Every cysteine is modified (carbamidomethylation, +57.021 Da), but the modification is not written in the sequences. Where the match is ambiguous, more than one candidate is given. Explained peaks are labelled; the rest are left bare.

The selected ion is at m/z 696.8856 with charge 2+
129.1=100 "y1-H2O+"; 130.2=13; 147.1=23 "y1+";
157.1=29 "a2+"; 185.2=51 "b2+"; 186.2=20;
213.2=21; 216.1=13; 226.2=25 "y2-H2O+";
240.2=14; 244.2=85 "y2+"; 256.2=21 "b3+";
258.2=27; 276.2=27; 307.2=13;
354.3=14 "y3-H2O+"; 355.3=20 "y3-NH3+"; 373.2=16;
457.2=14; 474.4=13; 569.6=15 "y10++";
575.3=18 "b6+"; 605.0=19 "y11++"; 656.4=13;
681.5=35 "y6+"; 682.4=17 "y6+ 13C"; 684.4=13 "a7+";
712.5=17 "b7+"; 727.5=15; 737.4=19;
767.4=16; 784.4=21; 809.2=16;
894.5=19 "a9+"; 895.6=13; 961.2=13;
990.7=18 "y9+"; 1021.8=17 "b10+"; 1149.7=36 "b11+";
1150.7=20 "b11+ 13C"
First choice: ALAFGDHPIVQPK
Match confidence: 99%
Could also be: none in contention
Modified residues: none; Error: +0.4 ppm; Matched intensity: 66%; Protein match: Serine/threonine-protein kinase tousled-like 1 (TLK1, Q9UKI8); Order not fixed by the main ion series: A1-L2, G5-D6, P8-V10

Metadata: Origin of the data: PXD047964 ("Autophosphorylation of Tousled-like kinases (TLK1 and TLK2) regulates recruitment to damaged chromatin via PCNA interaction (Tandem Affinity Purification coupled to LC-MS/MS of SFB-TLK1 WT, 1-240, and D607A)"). The sample derives from Homo sapiens. Experimental condition: strain: HEK293T; material: cells; treatment: tandem affinity purification with SFB-TLK1 bait; extract: streptavidin and S-protein affinity purified complexes. Digestion was done with trypsin. Analysis was carried out on Orbitrap Fusion Lumos. Fragment m/z values are accurate only to about 0.5.